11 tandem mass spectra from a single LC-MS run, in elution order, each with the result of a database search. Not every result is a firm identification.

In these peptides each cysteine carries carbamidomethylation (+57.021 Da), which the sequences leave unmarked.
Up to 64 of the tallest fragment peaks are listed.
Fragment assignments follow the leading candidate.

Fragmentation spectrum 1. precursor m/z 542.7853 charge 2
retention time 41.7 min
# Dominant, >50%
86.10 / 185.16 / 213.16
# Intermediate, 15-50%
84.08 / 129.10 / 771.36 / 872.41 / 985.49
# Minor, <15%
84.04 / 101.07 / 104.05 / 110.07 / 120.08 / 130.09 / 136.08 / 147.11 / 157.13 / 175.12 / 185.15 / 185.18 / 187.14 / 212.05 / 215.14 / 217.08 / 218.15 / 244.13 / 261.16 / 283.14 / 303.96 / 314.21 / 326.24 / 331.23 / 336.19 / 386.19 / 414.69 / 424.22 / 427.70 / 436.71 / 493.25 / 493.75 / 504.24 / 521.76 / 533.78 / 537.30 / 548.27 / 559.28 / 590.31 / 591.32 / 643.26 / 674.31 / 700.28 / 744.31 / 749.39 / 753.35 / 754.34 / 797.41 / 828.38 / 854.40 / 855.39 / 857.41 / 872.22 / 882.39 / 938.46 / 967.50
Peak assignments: 185.16: a2, 213.16: b2, 86.10: L/I immonium, 872.41: y7, 771.36: y6, 129.10: y1-H2O, 84.08: K-NH3 immonium, 985.49: y8, 147.11: y1, 533.78: precursor-H2O++, 130.09: y1-NH3, 215.14: internal LT, 314.21: b3, 436.71: y7++, 855.39: y7-NH3, 754.34: y6-NH3, 136.08: Y immonium, 386.19: y6++, 187.14: internal LT-CO, 244.13: y2-NH3, 938.46: b8, 261.16: y2, 548.27: b5, 493.25: y8++, 537.30: y4, 424.22: y3, 854.40: y7-H2O, 427.70: y7-H2O++, 674.31: y5, 753.35: y6-H2O
Likeliest peptide: VLTPDLYNK with a sodium ion in place of a proton (+21.982 Da) (unlocalised)
Estimated confidence: 0.90
Source protein: Creatine kinase M-type (Ckm, P07310)

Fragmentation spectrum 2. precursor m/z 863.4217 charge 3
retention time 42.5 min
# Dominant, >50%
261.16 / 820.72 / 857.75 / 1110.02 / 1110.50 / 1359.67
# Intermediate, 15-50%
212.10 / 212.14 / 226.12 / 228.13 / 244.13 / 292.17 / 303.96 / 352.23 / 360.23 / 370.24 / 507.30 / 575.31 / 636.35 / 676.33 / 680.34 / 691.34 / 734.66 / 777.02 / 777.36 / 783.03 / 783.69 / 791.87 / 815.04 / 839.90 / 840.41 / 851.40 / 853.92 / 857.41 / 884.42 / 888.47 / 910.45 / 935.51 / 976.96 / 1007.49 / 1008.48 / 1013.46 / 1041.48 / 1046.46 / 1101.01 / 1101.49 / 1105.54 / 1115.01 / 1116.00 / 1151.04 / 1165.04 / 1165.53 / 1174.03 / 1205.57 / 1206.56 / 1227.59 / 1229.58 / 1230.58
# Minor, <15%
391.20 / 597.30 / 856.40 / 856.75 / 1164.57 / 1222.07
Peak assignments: 857.75: precursor-NH3+++, 820.72: y21+++, 1359.67: y12, 1110.02: y19++, 261.16: y2, 1165.53: y20-NH3++, 1041.48: y18++, 857.41: precursor-H2O+++, 1230.58: y21++, 228.13: internal QV, 1174.03: y20++, 1101.49: y19-NH3++, 507.30: b4, 636.35: b5, 370.24: b3, 680.34: y12++, 976.96: y17++, 360.23: y3, 575.31: y5, 244.13: y2-NH3, 888.47: y8, 1165.04: y20-H2O++, 1115.01: b19++, 1229.58: b10, 352.23: b3-H2O, 1101.01: y19-H2O++, 783.03: y20+++, 1222.07: y21-NH3++, 1164.57: b20++
Likeliest peptide: KIQHELEEAEERADIAESQVNK and a sodium ion in place of a proton (+21.982 Da), position not fixed by the fragments
Estimated confidence: 0.20
Next best: KLQHELEEAEERADIAESQVNK and a sodium ion in place of a proton (+21.982 Da), position not fixed by the fragments, probability 0.20; anything else, probability 0.60

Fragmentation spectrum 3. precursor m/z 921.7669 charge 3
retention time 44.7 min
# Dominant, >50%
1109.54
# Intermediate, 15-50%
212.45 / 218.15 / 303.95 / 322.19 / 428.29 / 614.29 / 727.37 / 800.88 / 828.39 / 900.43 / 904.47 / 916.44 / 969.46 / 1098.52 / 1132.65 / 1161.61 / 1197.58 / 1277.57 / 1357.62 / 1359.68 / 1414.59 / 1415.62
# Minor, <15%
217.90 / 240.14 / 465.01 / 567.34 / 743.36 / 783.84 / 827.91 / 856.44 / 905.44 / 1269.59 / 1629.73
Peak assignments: 1098.52: y8, 1357.62: y10, 322.19: y2, 800.88: y12++, 969.46: y7, 916.44: b8, 1197.58: y9, 614.29: y4, 727.37: y5, 1277.57: b11, 743.36: y11++, 240.14: b3-H2O
Likeliest peptide: GSIKETHYM(+15.99)VDKCVENQIYEFR via the M+1 peak
Estimated confidence: 0.85
Next best: anything else, probability 0.15
Calculated mass: 2761.2840 Da
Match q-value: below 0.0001
Source protein: Titin (Ttn, A2ASS6)

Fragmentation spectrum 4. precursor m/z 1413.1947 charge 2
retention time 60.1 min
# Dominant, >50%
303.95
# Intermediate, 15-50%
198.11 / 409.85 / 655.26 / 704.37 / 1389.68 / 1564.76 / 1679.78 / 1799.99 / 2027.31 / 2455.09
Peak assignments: 704.37: y6, 1389.68: y12, 1564.76: b13, 1679.78: b14
Likeliest peptide: KEFEMSNLQSKIEDEQALGMQLQK via the M+1 peak
Estimated confidence: 0.60
Next best: anything else, probability 0.40

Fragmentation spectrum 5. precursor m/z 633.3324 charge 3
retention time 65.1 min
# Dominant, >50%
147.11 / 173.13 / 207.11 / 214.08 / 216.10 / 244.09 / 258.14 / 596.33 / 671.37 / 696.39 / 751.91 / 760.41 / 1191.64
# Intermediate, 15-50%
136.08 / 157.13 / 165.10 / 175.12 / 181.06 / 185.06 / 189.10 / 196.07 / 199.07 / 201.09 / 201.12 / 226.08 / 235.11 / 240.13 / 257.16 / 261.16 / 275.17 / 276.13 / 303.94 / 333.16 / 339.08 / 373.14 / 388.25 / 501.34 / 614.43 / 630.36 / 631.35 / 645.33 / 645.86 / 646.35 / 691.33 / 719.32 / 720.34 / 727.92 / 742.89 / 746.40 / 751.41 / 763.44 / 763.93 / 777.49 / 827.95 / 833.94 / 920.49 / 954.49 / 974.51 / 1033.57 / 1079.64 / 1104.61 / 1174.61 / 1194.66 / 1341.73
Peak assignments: 696.39: y12++, 1191.64: y10, 751.91: y13-NH3++, 147.11: y1, 214.08: b3-H2O, 760.41: y13++, 258.14: internal VSA, 596.33: y10++, 261.16: y2, 920.49: y7, 646.35: y11++ iso1, 645.86: y11++, 1033.57: y8, 751.41: y13-H2O++, 1104.61: y9, 833.94: y14++, 240.13: internal VSA-H2O, 1174.61: y10-NH3
Likeliest peptide: GSSFQTVSALFRENLNK
Estimated confidence: 0.90
Calculated mass: 1896.9694 Da
Precursor mass error: +3.2 ppm
Likely co-fragmented peptide: NEEAIFDSSKYIILQK [z=3] - 244.09: b2, 275.17: y2, 373.14: b3, 388.25: y3, 501.34: y4, 614.43: y5, 777.49: y6, 1079.64: y9, 1341.73: y11

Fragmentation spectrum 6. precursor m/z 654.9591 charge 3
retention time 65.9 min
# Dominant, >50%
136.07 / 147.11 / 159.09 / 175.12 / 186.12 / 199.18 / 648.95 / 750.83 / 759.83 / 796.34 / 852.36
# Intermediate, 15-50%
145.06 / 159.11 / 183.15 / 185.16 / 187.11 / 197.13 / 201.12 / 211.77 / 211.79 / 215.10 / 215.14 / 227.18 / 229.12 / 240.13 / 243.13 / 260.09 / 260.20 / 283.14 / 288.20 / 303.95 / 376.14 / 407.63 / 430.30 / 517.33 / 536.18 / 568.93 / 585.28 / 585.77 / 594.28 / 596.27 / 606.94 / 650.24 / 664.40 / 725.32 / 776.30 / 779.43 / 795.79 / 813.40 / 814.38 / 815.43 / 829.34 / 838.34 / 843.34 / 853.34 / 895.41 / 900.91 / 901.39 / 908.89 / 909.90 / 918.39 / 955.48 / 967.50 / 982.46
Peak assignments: 147.11: y1, 648.95: precursor-H2O+++, 852.36: b17++, 759.83: y14++, 186.12: internal GK, 199.18: internal LL-CO, 750.83: y14-H2O++, 145.06: b2, 201.12: internal LD-CO, 664.40: y6, 260.20: y2, 594.28: y11++, 779.43: y7, 776.30: b8, 585.77: y11-NH3++, 585.28: y11-H2O++, 606.94: y17+++, 536.18: b11++, 650.24: b13++, 829.34: b9-H2O, 909.90: y17++, 795.79: b16++, 229.12: internal LD, 900.91: y17-H2O++, 843.34: b17-H2O++, 227.18: internal LL, 517.33: y5, 430.30: y4, 901.39: y17-NH3++, 908.89: b18++, 260.09: b3
Likeliest peptide: SGDGKSEDAGELDFSGLLK + a calcium ion in place of two protons (+37.947 Da) (site open)
Estimated confidence: 0.90
Source protein: Myosin-binding protein C, fast-type (Mybpc2, Q5XKE0)

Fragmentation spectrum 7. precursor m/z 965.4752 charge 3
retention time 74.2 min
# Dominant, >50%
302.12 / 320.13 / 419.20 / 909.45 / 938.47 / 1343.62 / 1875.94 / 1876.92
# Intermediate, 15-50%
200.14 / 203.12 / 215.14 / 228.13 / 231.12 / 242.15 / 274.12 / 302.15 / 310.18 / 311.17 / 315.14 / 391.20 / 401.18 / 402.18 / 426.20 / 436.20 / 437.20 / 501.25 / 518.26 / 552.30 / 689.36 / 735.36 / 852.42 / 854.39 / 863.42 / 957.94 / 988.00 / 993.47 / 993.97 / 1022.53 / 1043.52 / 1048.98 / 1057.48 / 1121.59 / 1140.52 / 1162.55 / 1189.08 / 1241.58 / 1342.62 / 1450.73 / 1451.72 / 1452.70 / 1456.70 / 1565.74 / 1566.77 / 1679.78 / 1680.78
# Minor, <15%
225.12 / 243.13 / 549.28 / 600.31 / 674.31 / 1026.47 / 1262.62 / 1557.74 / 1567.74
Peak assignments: 1875.94: y17, 302.12: b3-H2O, 938.47: y17++, 419.20: b4, 320.13: b3, 909.45: y7, 1022.53: y8, 1450.73: y13, 689.36: y5, 426.20: internal PVND, 391.20: a4, 1121.59: y9, 1043.52: y19-H2O++, 988.00: y18++, 1680.78: y15 iso1, 552.30: y4, 852.42: y6, 401.18: b4-H2O, 310.18: y2, 1679.78: y15, 518.26: b5, 1189.08: y21++, 1565.74: y14, 311.17: internal PVN
Likeliest peptide: STMVVSWQ(+0.98)VPVNDGGSQVIGYHLEYK
Estimated confidence: 0.55
Next best: STMVVSWQVPVNDGGSQVIGYHLEYK via the M+1 peak, probability 0.35
Source protein: Titin (Ttn, A2ASS6)

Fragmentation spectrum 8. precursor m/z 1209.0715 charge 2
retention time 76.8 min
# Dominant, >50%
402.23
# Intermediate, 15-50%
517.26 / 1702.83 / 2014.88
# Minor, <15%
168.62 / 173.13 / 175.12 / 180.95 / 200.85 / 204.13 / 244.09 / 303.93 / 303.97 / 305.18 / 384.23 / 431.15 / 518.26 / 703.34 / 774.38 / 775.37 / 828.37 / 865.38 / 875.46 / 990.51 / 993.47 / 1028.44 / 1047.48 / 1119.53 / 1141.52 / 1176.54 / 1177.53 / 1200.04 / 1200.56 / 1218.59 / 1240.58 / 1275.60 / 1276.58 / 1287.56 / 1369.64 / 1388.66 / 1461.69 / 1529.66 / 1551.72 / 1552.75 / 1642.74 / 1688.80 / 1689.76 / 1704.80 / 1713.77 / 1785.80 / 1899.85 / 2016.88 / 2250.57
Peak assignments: 402.23: y4, 2014.88: b18, 517.26: y5, 1141.52: b11, 703.34: y6, 1713.77: b16, 774.38: y7, 865.38: b9, 1200.04: precursor-NH3++, 1028.44: b10, 1275.60: y11, 204.13: y2, 1240.58: b12, 1688.80: y14, 384.23: y4-H2O, 1899.85: b17, 1642.74: b15, 1176.54: y10, 431.15: b5, 1369.64: b13, 1529.66: b14, 1047.48: y9, 305.18: y3
Likeliest peptide: NDGGSPVTHYIVECLAWDPTGK via the M+1 peak
Estimated confidence: 0.99
Calculated mass: 2415.1165 Da
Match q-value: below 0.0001
Source protein: Titin (Ttn, A2ASS6)

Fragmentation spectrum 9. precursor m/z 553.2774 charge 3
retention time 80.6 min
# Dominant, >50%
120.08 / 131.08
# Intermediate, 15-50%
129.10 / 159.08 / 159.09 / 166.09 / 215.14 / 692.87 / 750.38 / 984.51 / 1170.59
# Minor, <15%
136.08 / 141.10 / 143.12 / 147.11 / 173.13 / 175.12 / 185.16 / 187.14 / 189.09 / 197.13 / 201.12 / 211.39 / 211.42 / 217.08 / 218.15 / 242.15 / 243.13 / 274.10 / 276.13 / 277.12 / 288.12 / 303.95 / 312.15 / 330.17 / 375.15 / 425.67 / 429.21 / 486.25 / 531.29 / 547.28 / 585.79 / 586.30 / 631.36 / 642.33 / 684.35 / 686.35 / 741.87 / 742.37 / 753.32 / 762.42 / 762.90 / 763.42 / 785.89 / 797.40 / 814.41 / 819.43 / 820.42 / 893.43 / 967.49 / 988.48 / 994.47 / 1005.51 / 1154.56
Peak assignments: 131.08: a2, 120.08: F immonium, 159.08: b2, 984.51: y8, 750.38: y12++, 166.09: y1, 159.09: W immonium, 1170.59: y9, 215.14: internal TL, 692.87: y11++, 187.14: internal TL-CO, 312.15: internal DTL-H2O, 742.37: y12-NH3++ iso1, 217.08: internal DT, 277.12: y2-NH3, 967.49: y8-NH3, 276.13: y2-H2O, 741.87: y12-NH3++, 585.79: y9++, 684.35: y11-NH3++, 242.15: internal IQ, 274.10: b3, 375.15: b4, 189.09: internal DT-CO, 686.35: y5, 785.89: y13++, 814.41: y6, 642.33: y10++, 197.13: internal TL-H2O, 330.17: internal DTL, 547.28: precursor-H2O+++, 288.12: internal ADT
Likeliest peptide: SADTLWGIQKELQF, carrying a sodium ion in place of a proton (+21.982 Da) at an undetermined site
Estimated confidence: 0.90
Source protein: L-lactate dehydrogenase A chain (Ldha, P06151)

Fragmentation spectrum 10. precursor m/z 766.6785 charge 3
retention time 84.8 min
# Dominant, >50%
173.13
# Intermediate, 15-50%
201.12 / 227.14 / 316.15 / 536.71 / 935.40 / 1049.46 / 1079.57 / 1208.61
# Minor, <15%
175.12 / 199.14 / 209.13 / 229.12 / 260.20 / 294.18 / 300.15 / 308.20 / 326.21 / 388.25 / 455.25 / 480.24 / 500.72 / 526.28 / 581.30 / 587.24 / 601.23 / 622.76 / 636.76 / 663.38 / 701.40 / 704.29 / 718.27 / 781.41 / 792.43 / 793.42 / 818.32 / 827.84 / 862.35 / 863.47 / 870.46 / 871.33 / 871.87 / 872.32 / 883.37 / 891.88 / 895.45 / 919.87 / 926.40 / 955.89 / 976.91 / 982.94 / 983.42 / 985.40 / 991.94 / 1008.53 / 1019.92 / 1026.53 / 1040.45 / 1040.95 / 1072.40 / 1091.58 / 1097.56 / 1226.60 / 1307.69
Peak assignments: 173.13: a2, 316.15: b3, 201.12: b2, 1049.46: y18++, 935.40: y16++, 991.94: y17++, 1040.95: y18-NH3++, 863.47: y7, 891.88: y15++, 1040.45: y18-H2O++, 1026.53: y8, 229.12: internal LD, 663.38: y5, 792.43: y6, 1097.56: y9, 926.40: y16-H2O++, 260.20: y2, 983.42: y17-NH3++, 982.94: y17-H2O++, 883.37: y15-NH3++, 388.25: y3
Likeliest peptide: SLDLSGQAFDEAYAEFQQLK plus a calcium ion in place of two protons (+37.947 Da), site not determined
Estimated confidence: 0.90
Source protein: Myomesin 2 (Myom2, Q14BI5)

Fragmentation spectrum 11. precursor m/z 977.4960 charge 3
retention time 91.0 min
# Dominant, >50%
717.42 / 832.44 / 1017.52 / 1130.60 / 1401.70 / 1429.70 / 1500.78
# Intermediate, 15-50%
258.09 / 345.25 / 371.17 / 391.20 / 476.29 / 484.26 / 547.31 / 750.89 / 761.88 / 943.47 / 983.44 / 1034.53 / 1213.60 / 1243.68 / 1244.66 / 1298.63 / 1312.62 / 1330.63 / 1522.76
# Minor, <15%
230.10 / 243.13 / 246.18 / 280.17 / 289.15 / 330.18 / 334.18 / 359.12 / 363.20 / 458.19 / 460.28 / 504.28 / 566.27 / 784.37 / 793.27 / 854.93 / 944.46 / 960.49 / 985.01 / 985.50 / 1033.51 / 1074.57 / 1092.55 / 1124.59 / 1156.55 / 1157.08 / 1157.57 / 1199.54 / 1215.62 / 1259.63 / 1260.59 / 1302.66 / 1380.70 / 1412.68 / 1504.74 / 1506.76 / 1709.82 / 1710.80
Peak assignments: no assignments
Likeliest peptide: unknown

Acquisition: The sample was sourced from Mus musculus. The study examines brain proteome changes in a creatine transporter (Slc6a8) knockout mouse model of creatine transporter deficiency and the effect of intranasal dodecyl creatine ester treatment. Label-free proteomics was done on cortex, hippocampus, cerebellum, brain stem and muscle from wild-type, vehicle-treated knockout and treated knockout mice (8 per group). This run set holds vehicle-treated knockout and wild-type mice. enzyme=trypsin. Acquisition details: instrument Q Exactive HF, fragmentation HCD.